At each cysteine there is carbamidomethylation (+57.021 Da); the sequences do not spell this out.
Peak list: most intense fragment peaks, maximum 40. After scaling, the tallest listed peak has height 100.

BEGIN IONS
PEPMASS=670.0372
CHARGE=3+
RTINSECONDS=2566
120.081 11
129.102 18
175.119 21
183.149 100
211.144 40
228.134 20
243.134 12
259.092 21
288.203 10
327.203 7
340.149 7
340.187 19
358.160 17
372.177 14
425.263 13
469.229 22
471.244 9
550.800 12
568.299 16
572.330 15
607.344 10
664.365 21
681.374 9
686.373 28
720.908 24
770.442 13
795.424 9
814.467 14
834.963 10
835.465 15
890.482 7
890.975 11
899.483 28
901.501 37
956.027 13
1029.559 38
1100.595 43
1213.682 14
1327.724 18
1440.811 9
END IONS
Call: PLEEVLNLAQSKNFHLR, probability 99%
Monoisotopic mass: 2007.0902 Da | Precursor error: -0.2 ppm | Cleavages seen: 16 of 16 | Precursor neutral mass: 2007.090 Da
What each peak is:
immonium F 120.081
y1 175.119
a2 183.149
b2 211.144
LN internal 228.134
LE internal 243.134
EE internal 259.092
y2 288.203
VLN internal 327.203
EEV-18 internal 340.149
b3 340.187
EEV internal 358.160
LEE internal 372.177
y3 425.263
b4 469.229
LEEV internal 471.244
y9(2+) 550.800
b5 568.299
y4 572.330
y10(2+) 607.344
y11(2+) 664.365
y5 686.373
y12(2+) 720.908
y13(2+) 770.442
b7 795.424
y6 814.467
y14(2+) 834.963
y14(2+) M+1 835.465
y15-17(2+) 890.975
y15(2+) 899.483
y7 901.501
y16(2+) 956.027
y8 1029.559
y9 1100.595
y10 1213.682
y11 1327.724
y12 1440.811

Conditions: Fragmentation was carried out by HCD. The peptides are synthetic standards.